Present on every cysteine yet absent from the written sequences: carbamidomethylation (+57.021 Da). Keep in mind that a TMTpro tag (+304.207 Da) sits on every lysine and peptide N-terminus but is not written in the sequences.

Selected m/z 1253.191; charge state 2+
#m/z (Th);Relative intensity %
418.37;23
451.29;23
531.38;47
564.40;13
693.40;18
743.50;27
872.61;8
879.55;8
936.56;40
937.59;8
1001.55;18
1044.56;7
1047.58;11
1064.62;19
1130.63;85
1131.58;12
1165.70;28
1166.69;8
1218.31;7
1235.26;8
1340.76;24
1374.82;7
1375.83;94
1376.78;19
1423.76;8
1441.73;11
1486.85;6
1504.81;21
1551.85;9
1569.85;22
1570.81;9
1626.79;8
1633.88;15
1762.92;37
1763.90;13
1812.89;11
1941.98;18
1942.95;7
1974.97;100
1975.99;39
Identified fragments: [(451.29, "y1 +K"), (564.40, "y2 +I"), (693.40, "y3 +E"), (879.55, "y4 +W"), (936.56, "y5 +G"), (1064.62, "y6 +Q"), (1165.70, "y7 +T"), (1375.83, "y9 +PL"), (1504.81, "y10 +E"), (1633.88, "y11 +E"), (1762.92, "y12 +E"), (1974.97, "y14 +PD"), (1044.56, "y15 2+ +L"), (418.37, "b1 +L"), (531.38, "b2 +L"), (743.50, "b4 +PD"), (872.61, "b5 +E"), (1001.55, "b6 +E"), (1130.63, "b7 +E"), (1340.76, "b9 +PL"), (1441.73, "b10 +T"), (1569.85, "b11 +Q"), (1626.79, "b12 +G"), (1812.89, "b13 +W"), (1941.98, "b14 +E"), (1047.58, "y6-NH3"), (1486.85, "y10-H2O"), (1423.76, "b10-H2O"), (1551.85, "b11-H2O"), (937.59, "y5 isotope"), (1131.58, "b7 isotope"), (1166.69, "y7 isotope"), (1376.78, "y9 isotope"), (1570.81, "b11 isotope"), (1763.90, "y12 isotope"), (1942.95, "b14 isotope"), (1975.99, "y14 isotope")]
Interpretation: LLPDEEEPLTQGWEIK (99%)
Mods: only the fixed ones
Chemical formula: C102[13C]14H183N21[15N]4O35
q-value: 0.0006
From protein: Putative YciO protein, TsaC/YrdC-like protein (KY5_0474, A0A291Q1M2)
Precursor neutral mass: 2504.367 Da
Order taken from the database: P3-D4, P8-L9

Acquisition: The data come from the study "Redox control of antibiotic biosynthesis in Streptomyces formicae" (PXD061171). Sample from Streptomyces formicae. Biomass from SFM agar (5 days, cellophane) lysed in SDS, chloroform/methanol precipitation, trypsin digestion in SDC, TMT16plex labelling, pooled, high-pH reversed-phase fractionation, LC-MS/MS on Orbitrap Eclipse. Experimental condition: material: whole-cell biomass; medium: SFM agar; time: 5 days growth. Proteins were subjected to digestion with trypsin. Note that the data were acquired on Orbitrap Eclipse with CID fragmentation. Expect fragment mass errors of up to 0.5 m/z.